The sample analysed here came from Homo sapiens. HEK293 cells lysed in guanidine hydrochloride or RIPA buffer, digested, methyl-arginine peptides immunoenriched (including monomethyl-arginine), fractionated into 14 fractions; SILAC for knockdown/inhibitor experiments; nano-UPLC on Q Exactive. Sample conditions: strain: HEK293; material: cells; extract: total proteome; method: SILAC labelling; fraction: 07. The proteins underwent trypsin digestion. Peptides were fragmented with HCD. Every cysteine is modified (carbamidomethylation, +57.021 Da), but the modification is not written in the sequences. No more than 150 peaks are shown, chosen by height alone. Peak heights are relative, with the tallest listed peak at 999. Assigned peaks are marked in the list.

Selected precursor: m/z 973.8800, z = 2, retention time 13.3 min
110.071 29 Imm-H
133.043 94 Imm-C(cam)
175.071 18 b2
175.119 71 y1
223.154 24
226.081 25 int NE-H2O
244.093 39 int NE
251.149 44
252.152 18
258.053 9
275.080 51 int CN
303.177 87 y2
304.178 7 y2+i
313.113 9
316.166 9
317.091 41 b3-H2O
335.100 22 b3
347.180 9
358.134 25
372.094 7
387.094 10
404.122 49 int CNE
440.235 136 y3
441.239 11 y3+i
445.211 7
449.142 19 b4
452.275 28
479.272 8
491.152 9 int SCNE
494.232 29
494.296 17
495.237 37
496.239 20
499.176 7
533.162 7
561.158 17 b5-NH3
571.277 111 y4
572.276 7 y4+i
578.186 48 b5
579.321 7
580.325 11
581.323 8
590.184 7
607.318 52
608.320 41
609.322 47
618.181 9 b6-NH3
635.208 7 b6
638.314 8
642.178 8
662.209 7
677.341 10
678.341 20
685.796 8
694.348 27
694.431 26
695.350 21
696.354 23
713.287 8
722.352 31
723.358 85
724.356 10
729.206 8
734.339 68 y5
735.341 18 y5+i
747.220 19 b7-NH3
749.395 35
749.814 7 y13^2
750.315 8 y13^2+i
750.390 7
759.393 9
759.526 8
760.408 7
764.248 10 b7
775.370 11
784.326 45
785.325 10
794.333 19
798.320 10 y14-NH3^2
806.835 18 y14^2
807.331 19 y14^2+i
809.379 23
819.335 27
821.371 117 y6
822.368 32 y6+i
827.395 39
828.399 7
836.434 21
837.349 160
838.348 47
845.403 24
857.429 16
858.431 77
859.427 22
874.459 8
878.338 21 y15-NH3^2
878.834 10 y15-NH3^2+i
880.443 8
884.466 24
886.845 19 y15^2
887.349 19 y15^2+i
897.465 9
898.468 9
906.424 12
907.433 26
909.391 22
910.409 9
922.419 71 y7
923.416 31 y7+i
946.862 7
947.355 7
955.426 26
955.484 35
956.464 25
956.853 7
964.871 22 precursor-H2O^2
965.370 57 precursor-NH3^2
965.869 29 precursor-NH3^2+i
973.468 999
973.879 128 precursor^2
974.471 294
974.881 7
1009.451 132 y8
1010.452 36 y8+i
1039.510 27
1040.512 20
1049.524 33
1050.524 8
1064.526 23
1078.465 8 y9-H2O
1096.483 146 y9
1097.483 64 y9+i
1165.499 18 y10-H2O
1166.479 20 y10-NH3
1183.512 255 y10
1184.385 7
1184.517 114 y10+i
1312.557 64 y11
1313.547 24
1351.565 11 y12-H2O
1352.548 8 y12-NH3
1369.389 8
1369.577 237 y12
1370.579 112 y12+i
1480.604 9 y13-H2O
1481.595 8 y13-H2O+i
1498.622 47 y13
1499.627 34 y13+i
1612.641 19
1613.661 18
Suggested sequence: SSCNEGESSSTSYMHQR, probability 99%
Formula: C74H115N25O33S2
Theoretical neutral mass: 1945.7531 Da
Precursor error: -3.9 ppm
Share of listed intensity explained: 49%
Cleavages seen: 15 of 16
Protein: MAX gene-associated protein (MGA, Q8IWI9)
Residues: 1311-1327
Taxon: Homo sapiens
Observed mass: 1945.745 Da